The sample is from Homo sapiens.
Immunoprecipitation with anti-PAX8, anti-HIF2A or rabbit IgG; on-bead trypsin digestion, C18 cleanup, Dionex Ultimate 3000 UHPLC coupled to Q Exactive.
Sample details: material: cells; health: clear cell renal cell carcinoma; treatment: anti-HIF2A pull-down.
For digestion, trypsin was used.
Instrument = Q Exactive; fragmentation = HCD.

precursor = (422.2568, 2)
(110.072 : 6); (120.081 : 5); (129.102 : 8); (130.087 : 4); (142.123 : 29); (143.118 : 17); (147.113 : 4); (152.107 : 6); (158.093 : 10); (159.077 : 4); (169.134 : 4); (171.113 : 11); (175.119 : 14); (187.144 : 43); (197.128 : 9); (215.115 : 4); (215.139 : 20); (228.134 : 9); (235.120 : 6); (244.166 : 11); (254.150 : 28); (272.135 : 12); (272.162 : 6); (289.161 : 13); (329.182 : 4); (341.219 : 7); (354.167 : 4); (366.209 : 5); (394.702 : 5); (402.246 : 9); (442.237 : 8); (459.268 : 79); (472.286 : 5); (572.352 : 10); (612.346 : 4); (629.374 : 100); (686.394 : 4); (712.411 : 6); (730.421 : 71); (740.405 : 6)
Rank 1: ITGIGLGGR
Posterior probability: 99%
PTMs: none; Monoisotopic mass: 842.4974 Da; Bonds covered: 7 of 8; From protein: Ankyrin repeat and SAM domain-containing protein 3 (ANKS3, Q6ZW76); Protein's organism: Homo sapiens
Fragment matches: y1 175.119, y3 289.161, y4 402.246, y5 459.268, y6 572.352, y7 629.374, y8 730.421, b2 215.139, b3 272.162, y1-17 158.093, y2-17 215.115, y3-17 272.135, y5-17 442.237, y7-17 612.346, y8-18 712.411, b2-18 197.128, b3-18 254.150, a2 187.144, a3 244.166, int. GI-28 143.118, int. TG 159.077, int. GI 171.113, int. GIG 228.134, int. TGIG 329.182, int. GIGL 341.219